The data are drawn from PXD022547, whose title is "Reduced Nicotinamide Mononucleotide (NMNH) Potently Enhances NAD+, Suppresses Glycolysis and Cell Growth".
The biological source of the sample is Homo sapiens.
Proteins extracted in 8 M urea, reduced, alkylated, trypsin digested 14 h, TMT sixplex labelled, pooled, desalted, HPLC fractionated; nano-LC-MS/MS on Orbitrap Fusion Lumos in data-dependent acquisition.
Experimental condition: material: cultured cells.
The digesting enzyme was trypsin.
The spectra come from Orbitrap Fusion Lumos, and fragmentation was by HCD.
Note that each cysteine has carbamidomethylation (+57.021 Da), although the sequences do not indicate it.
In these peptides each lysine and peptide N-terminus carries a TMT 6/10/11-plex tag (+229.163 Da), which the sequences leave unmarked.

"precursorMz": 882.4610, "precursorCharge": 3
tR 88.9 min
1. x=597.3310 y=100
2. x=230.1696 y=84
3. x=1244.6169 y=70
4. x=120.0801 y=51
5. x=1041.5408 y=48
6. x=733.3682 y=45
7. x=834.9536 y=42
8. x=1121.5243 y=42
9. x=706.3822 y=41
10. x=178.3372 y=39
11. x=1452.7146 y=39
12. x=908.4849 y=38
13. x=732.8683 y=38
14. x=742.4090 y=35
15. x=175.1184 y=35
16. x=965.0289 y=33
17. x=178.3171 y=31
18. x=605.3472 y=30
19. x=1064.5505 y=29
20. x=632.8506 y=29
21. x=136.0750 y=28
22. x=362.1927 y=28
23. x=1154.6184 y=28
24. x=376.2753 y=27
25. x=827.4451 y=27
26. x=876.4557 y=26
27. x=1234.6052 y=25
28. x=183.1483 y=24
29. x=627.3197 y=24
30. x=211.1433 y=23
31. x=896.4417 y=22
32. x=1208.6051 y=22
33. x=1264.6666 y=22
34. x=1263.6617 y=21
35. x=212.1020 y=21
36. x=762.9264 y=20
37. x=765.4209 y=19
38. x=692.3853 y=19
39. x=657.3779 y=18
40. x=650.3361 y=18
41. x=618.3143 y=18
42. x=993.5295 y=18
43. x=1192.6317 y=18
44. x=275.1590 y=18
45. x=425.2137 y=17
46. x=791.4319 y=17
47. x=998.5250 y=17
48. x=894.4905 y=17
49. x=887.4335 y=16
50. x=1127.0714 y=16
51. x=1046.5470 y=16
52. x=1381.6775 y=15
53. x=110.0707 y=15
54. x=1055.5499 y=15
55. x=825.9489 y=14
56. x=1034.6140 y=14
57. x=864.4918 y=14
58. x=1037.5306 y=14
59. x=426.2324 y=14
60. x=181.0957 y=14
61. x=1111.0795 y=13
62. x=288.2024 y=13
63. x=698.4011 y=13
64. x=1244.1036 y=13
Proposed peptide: YQEAKDAFLGSFLYEYSR
ID confidence: 99%
PTMs: only the fixed ones
Calculated mass: 2644.3579 Da
Explained intensity: 44%
Protein: Albumin (ALB, P02769)
Protein positions: 342-359
Organism: Bos taurus
Precursor neutral mass: 2644.361 Da
Specificity: one end was not made by the enzyme
Fragment annotation: 175.1184 (y(1) +R); 425.2137 (y(3) +YS); 1121.5243 (y(9)); 1234.6052 (y(10) +L); 1381.6775 (y(11) +F); 1452.7146 (y(12) +A); 998.5250 (y(15)++ +AKD); 1127.0714 (y(17)++ +QE); 650.3361 (b(3) +YQE); 597.3310 (b(6)++ +AKD); 632.8506 (b(7)++ +A); 706.3822 (b(8)++ +F); 762.9264 (b(9)++ +L); 791.4319 (b(10)++ +G); 834.9536 (b(11)++ +S); 908.4849 (b(12)++ +F); 965.0289 (b(13)++ +L); 1111.0795 (b(15)++ +YE); 825.9489 (b(11)-H2O++); 876.4557 (parent-H2O+++); 120.0801 (F immonium); 136.0750 (Y immonium); 230.1696 (intact tag)